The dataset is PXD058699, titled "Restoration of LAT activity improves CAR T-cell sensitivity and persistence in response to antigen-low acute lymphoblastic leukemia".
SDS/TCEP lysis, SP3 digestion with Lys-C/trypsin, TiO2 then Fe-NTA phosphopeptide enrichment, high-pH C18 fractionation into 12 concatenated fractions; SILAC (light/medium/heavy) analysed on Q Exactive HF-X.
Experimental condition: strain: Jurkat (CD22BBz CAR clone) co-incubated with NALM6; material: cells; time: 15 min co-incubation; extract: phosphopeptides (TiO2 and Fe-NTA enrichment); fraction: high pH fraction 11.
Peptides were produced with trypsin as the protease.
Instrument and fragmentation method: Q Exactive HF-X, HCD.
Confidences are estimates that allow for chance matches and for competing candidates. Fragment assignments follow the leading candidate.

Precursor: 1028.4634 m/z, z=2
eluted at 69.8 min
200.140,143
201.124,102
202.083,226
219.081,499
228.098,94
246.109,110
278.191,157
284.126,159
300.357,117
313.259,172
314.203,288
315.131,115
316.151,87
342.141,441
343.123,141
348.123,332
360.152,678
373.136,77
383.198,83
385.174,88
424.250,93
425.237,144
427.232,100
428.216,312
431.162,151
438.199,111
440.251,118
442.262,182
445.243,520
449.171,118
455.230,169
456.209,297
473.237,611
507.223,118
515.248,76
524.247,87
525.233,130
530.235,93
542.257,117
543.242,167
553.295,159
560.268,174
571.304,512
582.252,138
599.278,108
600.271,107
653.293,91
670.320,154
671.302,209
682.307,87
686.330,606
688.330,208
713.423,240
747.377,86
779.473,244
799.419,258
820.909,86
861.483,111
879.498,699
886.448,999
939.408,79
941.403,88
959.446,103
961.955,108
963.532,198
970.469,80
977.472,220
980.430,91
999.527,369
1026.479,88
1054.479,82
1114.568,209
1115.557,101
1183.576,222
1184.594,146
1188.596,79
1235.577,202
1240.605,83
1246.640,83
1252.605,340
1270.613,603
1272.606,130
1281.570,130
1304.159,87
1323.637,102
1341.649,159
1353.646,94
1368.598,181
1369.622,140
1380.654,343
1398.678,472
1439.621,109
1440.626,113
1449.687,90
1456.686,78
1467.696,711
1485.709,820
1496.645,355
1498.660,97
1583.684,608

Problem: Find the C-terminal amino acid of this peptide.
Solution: Residue: lysine (K).

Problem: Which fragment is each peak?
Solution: y2+ (314.203) | y3+ (442.262) | y4+ (571.304) | y5+ (686.330) | y6+ (799.419) | y7+ (886.448) | y8+ (999.527) | y9+ (1114.568) | y10+ (1281.570) | y11+ (1368.598) | y12+ (1439.621) | y13+ (1496.645) | y14+ (1583.684) | b3+ (246.109) | b4+ (360.152) | b5+ (473.237) | b6+ (560.268) | b8+ (688.330) | y3-H2O+ (424.250) | y3-NH3+ (425.237) | y4-H2O+ (553.295) | y10-H3PO4+ (1183.576) | y11-H3PO4+ (1270.613) | y12-H3PO4+ (1341.649) | y13-H3PO4+ (1398.678) | y14-H3PO4+ (1485.709) | b3-H2O+ (228.098) | b4-H2O+ (342.141) | b4-NH3+ (343.123) | b5-H2O+ (455.230) | b5-NH3+ (456.209) | b6-H2O+ (542.257) | b6-NH3+ (543.242) | b7-H2O+ (599.278) | b7-NH3+ (600.271) | b8-H2O+ (670.320) | b8-NH3+ (671.302) | b14-H3PO4+ (1272.606) | a5+ (445.243) | int IS (201.124) | int SN (202.083) | int DIS (316.151) | int DEQ (373.136) | y12+ isotope (1440.626)

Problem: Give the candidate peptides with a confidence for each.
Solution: TGSNISGASS[Phospho]DISLDEQYK[Label:2H(4)]
Match confidence: 0.95
Other candidates: TGSNISGAS[Phospho]SDISLDEQYK[Label:2H(4)] 0.05
Too few site-determining ions to place the modification firmly.